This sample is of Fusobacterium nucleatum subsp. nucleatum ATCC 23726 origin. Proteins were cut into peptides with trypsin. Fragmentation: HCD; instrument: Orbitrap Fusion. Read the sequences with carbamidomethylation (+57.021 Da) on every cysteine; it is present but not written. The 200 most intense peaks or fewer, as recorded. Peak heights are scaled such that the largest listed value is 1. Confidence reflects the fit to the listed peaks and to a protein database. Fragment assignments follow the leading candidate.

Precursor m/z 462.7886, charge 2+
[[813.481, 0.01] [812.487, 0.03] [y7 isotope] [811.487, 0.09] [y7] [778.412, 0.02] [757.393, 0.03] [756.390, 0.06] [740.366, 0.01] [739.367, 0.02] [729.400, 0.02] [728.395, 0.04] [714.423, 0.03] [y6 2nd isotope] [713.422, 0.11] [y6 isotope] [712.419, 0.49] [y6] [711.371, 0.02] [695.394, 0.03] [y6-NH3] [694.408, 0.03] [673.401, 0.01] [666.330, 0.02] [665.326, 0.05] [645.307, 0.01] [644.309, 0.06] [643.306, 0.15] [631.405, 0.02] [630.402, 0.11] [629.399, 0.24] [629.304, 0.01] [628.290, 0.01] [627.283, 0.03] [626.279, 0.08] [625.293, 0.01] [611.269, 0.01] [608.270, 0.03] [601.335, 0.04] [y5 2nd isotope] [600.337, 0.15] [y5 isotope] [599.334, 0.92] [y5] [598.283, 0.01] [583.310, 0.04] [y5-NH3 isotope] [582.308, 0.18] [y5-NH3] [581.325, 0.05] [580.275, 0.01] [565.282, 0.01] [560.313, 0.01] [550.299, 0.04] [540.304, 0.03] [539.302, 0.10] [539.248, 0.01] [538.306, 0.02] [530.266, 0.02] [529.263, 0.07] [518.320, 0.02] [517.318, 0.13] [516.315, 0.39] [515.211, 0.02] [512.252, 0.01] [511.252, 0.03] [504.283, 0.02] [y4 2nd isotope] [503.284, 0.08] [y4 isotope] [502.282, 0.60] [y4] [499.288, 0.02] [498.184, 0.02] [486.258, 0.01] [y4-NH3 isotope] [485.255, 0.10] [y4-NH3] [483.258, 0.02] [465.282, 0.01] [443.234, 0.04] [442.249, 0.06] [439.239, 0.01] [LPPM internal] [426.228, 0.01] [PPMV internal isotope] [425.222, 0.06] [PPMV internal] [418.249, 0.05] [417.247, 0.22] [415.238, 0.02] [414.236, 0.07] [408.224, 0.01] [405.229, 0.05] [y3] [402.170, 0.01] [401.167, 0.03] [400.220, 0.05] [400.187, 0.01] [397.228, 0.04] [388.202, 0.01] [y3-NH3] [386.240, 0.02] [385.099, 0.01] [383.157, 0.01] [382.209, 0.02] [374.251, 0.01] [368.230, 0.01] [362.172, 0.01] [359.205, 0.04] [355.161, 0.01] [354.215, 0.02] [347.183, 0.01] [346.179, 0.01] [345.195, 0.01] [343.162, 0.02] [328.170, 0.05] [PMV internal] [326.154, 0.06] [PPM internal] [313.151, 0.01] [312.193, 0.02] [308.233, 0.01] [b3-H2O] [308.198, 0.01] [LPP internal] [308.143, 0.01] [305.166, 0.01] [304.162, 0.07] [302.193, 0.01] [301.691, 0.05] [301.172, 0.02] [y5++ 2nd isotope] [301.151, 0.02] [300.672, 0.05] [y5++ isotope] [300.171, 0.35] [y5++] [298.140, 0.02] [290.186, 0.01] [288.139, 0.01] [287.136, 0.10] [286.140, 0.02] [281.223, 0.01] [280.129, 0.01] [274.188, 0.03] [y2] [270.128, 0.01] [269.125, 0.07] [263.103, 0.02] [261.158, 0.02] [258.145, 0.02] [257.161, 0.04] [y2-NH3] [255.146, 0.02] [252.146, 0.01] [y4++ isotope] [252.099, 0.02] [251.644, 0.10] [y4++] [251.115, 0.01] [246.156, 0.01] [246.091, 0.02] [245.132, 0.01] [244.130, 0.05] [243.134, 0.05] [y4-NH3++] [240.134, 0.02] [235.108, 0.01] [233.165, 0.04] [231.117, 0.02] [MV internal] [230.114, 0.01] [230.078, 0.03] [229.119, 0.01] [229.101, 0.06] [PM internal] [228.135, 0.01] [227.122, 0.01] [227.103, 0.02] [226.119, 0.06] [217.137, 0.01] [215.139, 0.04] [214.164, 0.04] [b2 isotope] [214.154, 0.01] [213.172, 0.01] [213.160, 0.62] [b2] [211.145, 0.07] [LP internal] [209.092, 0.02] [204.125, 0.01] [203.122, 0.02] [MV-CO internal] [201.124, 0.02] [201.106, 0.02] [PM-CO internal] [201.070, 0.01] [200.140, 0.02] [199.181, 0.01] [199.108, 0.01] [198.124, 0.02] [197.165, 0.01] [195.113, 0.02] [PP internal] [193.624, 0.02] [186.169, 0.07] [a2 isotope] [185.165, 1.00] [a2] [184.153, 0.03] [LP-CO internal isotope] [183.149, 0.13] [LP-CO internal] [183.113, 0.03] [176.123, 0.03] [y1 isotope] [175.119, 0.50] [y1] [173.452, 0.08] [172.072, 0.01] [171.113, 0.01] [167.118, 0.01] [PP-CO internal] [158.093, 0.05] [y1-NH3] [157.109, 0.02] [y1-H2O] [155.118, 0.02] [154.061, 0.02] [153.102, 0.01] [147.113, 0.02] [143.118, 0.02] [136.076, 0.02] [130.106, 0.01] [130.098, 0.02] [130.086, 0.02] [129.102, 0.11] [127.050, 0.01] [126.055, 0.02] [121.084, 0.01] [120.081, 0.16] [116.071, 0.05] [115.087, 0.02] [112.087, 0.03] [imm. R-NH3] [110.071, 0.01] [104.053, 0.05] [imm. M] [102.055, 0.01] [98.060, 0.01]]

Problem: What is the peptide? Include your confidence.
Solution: IVLPPMVR
How sure: 0.99